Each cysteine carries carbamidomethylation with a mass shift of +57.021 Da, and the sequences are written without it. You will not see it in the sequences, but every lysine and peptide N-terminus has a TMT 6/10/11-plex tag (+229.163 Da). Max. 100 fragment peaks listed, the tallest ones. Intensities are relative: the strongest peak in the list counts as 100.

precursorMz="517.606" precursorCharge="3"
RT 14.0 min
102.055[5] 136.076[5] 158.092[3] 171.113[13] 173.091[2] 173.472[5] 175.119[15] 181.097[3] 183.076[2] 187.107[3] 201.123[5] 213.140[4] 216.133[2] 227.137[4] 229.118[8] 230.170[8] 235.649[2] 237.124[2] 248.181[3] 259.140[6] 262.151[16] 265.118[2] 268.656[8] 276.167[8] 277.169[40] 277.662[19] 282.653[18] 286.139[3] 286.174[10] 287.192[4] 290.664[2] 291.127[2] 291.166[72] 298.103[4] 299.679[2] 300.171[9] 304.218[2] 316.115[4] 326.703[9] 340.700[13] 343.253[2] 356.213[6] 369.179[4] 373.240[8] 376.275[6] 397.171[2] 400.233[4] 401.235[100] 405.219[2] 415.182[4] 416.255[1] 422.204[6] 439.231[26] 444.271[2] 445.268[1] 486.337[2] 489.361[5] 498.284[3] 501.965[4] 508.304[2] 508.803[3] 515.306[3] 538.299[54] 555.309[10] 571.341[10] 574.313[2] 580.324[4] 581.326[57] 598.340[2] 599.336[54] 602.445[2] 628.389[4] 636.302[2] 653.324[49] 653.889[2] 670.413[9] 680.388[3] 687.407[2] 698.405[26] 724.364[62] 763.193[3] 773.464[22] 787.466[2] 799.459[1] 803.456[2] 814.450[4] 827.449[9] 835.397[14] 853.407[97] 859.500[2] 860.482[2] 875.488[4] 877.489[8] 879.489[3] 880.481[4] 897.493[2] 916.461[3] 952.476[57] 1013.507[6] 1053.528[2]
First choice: GNPTVEADVYTR
P(correct): 99%
PTMs: only the fixed ones | Elemental formula: C64[13C]4H108N17[15N]O23 | Monoisotopic mass: 1549.7939 Da | Explained intensity: 65% | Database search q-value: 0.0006 | Source protein: phosphopyruvate hydratase (CHLRE_12g513200v5, A8JH98) | Protein positions: 60-71 | Measured neutral mass: 1549.796 Da | Order taken from the database: none
What each peak is: 401.235 b2 | 853.407 y7 | 724.364 y6 | 581.326 b4-H2O | 952.476 y8 | 538.299 y4 | 599.336 b4 | 653.324 y5 | 439.231 y3 | 698.405 b5 | 175.119 y1 | 835.397 y7-H2O | 571.341 a4 | 827.449 b6 | 670.413 a5 | 230.170 cleaved tag | 229.118 VE internal | 276.167 y2 | 373.240 a2 | 1013.507 b8 | 259.140 y2-NH3 | 422.204 y3-NH3 | 136.076 immonium Y | 102.055 immonium E | 201.123 TV internal | 287.192 b1 | 298.103 EAD-H2O internal | 316.115 EAD internal | 415.182 VEAD internal | 880.481 b7-H2O | 158.092 y1-NH3 | 680.388 b5-H2O | 498.284 b3 | 286.139 ADV internal | 265.118 YT internal | 237.124 YT-CO internal | 636.302 y5-NH3 | 1053.528 y9

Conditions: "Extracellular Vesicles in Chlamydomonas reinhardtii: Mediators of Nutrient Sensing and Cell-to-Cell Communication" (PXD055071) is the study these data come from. Species: Chlamydomonas reinhardtii. Sample details: material: extracellular vesicles from culture medium. The proteins underwent trypsin digestion. Acquisition: HCD on Orbitrap Fusion.